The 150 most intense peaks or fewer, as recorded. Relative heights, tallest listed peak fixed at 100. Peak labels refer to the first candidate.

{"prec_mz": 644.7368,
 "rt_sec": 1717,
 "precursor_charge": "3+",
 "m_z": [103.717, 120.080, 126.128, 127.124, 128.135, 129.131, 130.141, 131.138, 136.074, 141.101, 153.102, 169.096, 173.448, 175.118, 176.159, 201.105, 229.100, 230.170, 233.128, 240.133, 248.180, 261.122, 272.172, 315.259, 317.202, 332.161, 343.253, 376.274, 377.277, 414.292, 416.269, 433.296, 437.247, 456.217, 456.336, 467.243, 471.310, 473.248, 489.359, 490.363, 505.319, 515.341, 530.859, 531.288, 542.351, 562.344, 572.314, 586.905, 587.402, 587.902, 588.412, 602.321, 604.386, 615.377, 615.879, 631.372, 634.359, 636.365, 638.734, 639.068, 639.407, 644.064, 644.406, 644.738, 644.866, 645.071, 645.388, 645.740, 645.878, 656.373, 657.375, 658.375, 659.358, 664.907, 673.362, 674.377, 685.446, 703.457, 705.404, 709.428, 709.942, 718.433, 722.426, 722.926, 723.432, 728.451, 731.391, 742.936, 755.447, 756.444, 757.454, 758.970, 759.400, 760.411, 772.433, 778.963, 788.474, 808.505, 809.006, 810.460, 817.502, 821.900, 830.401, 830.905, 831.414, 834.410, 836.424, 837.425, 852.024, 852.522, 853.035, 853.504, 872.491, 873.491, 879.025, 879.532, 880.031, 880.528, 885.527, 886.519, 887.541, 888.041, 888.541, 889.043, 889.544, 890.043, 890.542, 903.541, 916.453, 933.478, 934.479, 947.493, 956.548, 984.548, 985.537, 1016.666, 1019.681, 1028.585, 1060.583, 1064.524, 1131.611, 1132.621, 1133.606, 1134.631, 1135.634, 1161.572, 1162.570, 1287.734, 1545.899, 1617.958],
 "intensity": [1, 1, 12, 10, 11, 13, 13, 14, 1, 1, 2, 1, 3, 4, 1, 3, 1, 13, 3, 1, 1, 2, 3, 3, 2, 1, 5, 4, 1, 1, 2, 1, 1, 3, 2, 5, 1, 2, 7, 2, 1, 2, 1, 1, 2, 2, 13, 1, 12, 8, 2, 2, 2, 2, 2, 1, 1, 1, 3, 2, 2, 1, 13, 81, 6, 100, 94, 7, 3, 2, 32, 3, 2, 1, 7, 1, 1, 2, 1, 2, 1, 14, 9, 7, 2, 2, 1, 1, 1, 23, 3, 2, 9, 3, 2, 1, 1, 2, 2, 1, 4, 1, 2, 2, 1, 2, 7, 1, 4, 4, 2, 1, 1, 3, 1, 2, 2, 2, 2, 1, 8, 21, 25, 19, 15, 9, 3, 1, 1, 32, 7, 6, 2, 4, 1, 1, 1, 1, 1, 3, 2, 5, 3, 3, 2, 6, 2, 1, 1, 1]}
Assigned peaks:
126.13: reporter
127.12: reporter
128.14: reporter
129.13: reporter
130.14: reporter
131.14: reporter
230.17: intact tag
317.20: b1
376.27: y1
377.28: y1 iso1
416.27: b2
489.36: y2
490.36: y2 iso1
515.34: b3
530.86: y5++
587.40: y6++
587.90: y6++ iso1
604.39: y3
615.38: b7++
615.88: b7++ iso1
638.73: parent-H2O+++
639.07: parent-H2O+++ iso1
639.41: parent-H2O+++ iso2
644.74: parent+++
645.07: parent+++ iso1
664.91: b8++
685.45: y4-H2O
703.46: y4
709.43: y8++
722.43: b9++
722.93: b9++ iso1
723.43: b9++ iso2
758.97: y9++
759.40: b5
778.96: b10++
808.51: y10++
809.01: y10++ iso1
872.49: b6
Putative peptide: (+229.16)-SVVEDLK(+229.16)VDLK(+229.16) (prob. 0.99)
Modifications: a TMT 6/10/11-plex tag on the N-terminus, a TMT 6/10/11-plex tag on K7 and a TMT 6/10/11-plex tag on K11
Formula: C79[13C]12H157N16[15N]3O25
Precursor mass error: -1.3 ppm
Matched intensity: 40%
Cleavages seen: 9 of 10
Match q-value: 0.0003
Stretches of unproven order: E4-D5
Another precursor seems to contribute: (+229.16)-ILFDVPNSR (2+, m/z 645.37): y1 175.12, b2 456.34, y4 473.25, y5 572.31, b4 718.43, b5 817.50, y7 834.41, y8 947.49

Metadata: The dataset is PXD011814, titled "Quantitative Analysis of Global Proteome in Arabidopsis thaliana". Taxon: Arabidopsis thaliana. Recorded for this sample: material: seedling. Digestion of the proteins employed trypsin. Data were collected with HCD fragmentation on Q Exactive.